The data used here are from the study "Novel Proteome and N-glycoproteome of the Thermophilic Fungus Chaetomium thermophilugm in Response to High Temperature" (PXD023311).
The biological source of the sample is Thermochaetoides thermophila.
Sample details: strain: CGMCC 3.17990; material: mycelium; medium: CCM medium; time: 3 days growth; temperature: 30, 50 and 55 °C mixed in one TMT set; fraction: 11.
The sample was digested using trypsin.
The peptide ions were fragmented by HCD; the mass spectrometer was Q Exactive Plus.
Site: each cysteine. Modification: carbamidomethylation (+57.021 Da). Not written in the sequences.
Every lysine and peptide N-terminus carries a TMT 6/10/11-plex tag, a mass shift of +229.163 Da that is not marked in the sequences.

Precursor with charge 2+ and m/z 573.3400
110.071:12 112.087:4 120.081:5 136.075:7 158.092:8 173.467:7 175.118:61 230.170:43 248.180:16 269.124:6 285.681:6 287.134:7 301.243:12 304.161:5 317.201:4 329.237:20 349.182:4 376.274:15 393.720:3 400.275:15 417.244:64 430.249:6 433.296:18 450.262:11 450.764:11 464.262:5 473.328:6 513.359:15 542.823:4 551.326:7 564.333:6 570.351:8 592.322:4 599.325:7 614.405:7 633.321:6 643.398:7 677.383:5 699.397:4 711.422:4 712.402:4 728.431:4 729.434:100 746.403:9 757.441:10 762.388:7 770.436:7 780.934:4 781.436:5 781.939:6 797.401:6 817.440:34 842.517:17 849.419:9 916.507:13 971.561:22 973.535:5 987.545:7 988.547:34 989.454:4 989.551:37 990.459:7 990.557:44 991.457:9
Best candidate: VAITDIER, very strong, 99%
Monoisotopic mass: 1144.6655 Da | Mass error: -0.0 ppm | Share of listed intensity explained: 53% | Backbone bonds with an ion: 7 of 7 | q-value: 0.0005 | Protein match: Nucleoporin NUP133 (NUP133, G0S9A7) | Taxon: Chaetomium thermophilum | Observed mass: 1144.665 Da | Stretches of unproven order: none
Annotated peaks:
112.087 → immonium R-NH3
158.092 → y1-NH3
175.118 → y1
230.170 → whole tag
287.134 → y2-NH3
301.243 → a1
304.161 → y2
329.237 → b1
400.275 → b2
417.244 → y3
513.359 → b3
564.333 → precursor-H2O 2+
614.405 → b4
633.321 → y5
711.422 → b5-H2O
729.434 → b5
746.403 → y6
817.440 → y7
842.517 → b6
971.561 → b7